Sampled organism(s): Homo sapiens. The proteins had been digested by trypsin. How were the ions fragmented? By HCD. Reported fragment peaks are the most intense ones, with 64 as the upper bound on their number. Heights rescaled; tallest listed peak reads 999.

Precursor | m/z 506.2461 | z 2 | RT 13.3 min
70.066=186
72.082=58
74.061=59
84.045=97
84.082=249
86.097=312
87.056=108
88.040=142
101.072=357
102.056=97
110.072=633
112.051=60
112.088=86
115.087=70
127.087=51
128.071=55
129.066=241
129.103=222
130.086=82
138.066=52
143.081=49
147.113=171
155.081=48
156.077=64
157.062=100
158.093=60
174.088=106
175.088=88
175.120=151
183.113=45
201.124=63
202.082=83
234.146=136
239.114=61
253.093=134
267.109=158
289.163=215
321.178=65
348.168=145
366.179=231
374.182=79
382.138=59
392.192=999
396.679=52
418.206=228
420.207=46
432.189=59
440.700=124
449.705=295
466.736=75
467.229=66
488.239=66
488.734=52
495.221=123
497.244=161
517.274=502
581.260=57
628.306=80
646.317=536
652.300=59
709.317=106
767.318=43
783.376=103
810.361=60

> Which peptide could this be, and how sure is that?
LDHEVEGGR
Estimated probability: 99%

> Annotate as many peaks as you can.
ion	m/z
y1	175.120
y3	289.163
y4	418.206
y5	517.274
y6	646.317
y7	783.376
y7 2+	392.192
y8 2+	449.705
b3	366.179
b4	495.221
y1-NH3	158.093
y6-H2O	628.306
y8-H2O 2+	440.700
b3-H2O	348.168
a2	201.124
a4	467.229
p-H2O 2+	497.244
internal HE-CO	239.114
internal DH	253.093
internal HE	267.109
internal DHE	382.138
immonium V	72.082
immonium E-H2O	84.045
immonium L/I	86.097
immonium D	88.040
immonium E	102.056
immonium H	110.072
immonium R-NH3	112.088

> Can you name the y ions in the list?
y1, y3, y4, y5, y6, y7 and y8.

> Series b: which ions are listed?
b3 and b4.

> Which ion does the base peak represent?
m/z 392.192 is identified as y7 2+, representing the last 7 residues (HEVEGGR), charge 2+.